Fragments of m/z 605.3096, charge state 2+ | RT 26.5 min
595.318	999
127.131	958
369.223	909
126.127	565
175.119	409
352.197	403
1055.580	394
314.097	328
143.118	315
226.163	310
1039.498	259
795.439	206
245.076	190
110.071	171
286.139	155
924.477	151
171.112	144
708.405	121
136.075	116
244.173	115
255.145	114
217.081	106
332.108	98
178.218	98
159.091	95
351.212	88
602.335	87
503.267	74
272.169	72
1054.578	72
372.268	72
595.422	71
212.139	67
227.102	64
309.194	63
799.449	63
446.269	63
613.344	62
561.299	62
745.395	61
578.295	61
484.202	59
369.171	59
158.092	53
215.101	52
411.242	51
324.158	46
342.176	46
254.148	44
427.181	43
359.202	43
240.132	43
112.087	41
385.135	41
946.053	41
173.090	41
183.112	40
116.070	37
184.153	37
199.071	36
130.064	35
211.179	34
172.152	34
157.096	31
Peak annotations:
| m/z | ion |
|---|---|
| 175.119 | y1 |
| 272.169 | y2 |
| 369.223 | y3 |
| 595.318 | y5 |
| 708.405 | y6 |
| 795.439 | y7 |
| 924.477 | y8 |
| 1039.498 | y9 |
| 171.112 | b2 |
| 286.139 | b3 |
| 158.092 | y1-NH3 |
| 255.145 | y2-NH3 |
| 351.212 | y3-H2O |
| 352.197 | y3-NH3 |
| 578.295 | y5-NH3 |
| 484.202 | b5-H2O |
| 143.118 | a2 |
| 199.071 | int ES-H2O |
| 215.101 | int VD |
| 217.081 | int ES |
| 227.102 | int PE |
| 245.076 | int DE |
| 314.097 | int DES-H2O |
| 332.108 | int DES |
| 112.087 | imm(R-NH3) |
Rank 1: AVDESIPEPPR
Reliability: confident, 99%
Competing matches: nothing close
Modifications: none | Chemical formula: C52H84N14O19 | Calculated monoisotopic mass: 1208.6037 Da | Mass error: +0.8 ppm | Bonds covered: 8 of 10 | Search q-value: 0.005 | Order not shown by the fragments: A1-V2, P7-E8

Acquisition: Sampled organism(s): Actinosynnema pretiosum. The study asks which proteins of the ansamitocin P-3 (AP-3) producer Actinosynnema pretiosum bind its own product. Cell lysates were photo-crosslinked with an AP-3-derived diazirine-alkyne probe (QG-YNE) or a control probe lacking AP-3 (dead-YNE), enriched on streptavidin, and compared by TMT 2-plex in three assays with different UV exposure times. Sample details: strain: ATCC 31280; material: mycelium cell lysate; genotype: wild type; extract: photoaffinity probe pull-down, streptavidin enrichment; tmt mix: dead-YNE control probe (126) and QG-YNE AP-3 probe (127). Proteins were subjected to digestion with trypsin. Spectra were recorded on Orbitrap Fusion Lumos using HCD fragmentation.